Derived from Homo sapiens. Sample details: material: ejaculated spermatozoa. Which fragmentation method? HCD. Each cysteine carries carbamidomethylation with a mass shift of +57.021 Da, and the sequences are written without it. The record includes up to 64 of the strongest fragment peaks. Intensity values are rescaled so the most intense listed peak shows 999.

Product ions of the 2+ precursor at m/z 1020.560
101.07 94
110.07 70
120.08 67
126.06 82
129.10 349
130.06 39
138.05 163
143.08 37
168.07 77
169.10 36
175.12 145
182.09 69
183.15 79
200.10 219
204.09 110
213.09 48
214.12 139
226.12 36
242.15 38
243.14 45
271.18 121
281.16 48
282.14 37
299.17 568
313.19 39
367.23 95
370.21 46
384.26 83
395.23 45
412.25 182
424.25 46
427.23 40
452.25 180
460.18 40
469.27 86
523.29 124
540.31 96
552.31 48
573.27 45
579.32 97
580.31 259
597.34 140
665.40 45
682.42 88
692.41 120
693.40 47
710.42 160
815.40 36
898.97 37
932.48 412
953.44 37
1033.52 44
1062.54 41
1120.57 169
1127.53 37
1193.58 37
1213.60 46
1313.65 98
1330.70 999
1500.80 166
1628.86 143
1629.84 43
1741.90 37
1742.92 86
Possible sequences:
  QAVLGAGLPISTPCTTINKV - 0.99
Elemental formula: C89H154N24O28S
Calculated mass: 2039.1085 Da
Organism: Homo sapiens
Order not fixed by the main ion series: Q1-A2, P9-I10, P13-V20
Assignments:
932.48  y8
1033.52  y9
1120.57  y10
1330.70  y12
1500.80  y14
1628.86  y16
200.10  b2
299.17  b3
412.25  b4
469.27  b5
540.31  b6
597.34  b7
710.42  b8
182.09  b2-H2O
281.16  b3-H2O
282.14  b3-NH3
395.23  b4-NH3
452.25  b5-NH3
523.29  b6-NH3
579.32  b7-H2O
580.31  b7-NH3
692.41  b8-H2O
693.40  b8-NH3
101.07  a1
271.18  a3
384.26  a4
682.42  a8
242.15  int LGA
243.14  int NK
460.18  int TPCT
573.27  int PCTTI